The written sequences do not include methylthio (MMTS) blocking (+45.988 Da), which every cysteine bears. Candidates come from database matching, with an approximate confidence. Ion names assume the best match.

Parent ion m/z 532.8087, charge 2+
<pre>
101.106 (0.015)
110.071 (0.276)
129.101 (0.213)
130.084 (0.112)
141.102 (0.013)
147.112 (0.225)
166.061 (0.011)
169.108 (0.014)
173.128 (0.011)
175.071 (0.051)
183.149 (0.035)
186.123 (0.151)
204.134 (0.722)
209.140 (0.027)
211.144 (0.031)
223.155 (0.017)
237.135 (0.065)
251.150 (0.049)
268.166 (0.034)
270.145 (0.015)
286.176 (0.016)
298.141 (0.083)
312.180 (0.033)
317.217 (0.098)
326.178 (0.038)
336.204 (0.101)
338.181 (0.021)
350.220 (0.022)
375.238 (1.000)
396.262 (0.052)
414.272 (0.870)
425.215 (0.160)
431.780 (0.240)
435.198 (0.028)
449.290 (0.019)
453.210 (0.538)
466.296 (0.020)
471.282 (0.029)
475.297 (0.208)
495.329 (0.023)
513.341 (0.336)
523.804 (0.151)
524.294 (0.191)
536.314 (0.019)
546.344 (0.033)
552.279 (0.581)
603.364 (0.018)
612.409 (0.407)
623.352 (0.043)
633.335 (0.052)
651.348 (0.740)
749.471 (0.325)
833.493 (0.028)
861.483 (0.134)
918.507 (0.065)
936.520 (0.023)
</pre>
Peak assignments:
| m/z | ion |
|---|---|
| 101.11 | immonium K |
| 110.07 | immonium H |
| 129.10 | y1-H2O |
| 147.11 | y1 |
| 175.07 | a2 |
| 183.15 | int(PL-CO) |
| 186.12 | y2-H2O |
| 204.13 | y2 |
| 209.14 | int(HV-CO) |
| 211.14 | int(PL) |
| 223.16 | int(LH-CO) |
| 237.14 | int(HV) |
| 251.15 | int(LH) |
| 268.17 | int(PLG) |
| 298.14 | b3-H2O |
| 317.22 | y3 |
| 326.18 | b6²⁺ |
| 336.20 | int(HVV) |
| 338.18 | int(SLH) |
| 350.22 | int(LHV) |
| 375.24 | y7²⁺ |
| 396.26 | y4-H2O |
| 414.27 | y4 |
| 425.22 | a4 |
| 431.78 | y8²⁺ |
| 435.20 | b4-H2O |
| 449.29 | int(LHVV) |
| 453.21 | b4 |
| 466.30 | y9-H2O²⁺ |
| 475.30 | y9²⁺ |
| 513.34 | y5 |
| 523.80 | parent-H2O²⁺ |
| 524.29 | parent-NH3²⁺ |
| 552.28 | b5 |
| 612.41 | y6 |
| 623.35 | a6 |
| 633.34 | b6-H2O |
| 651.35 | b6 |
| 749.47 | y7 |
| 833.49 | a8 |
| 861.48 | b8 |
| 918.51 | b9 |
Candidate: DSLHVVPLGK
Conf.: 0.50
Competing matches: DSLHVVPIGK, 0.50
These differ only by I and L, which have the same mass.
Precursor neutral mass: 1063.603 Da

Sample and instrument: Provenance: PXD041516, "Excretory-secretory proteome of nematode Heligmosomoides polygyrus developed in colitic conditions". The sample under study is from Heligmosomoides polygyrus bakeri. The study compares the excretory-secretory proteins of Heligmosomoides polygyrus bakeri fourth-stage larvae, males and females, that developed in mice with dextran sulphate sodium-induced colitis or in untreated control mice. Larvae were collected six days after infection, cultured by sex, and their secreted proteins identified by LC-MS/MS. Conditions of this sample: material: excretory-secretory products; time: L4 stage (6 days post infection). Peptides were produced with trypsin as the protease. Data acquired on LTQ Orbitrap Elite.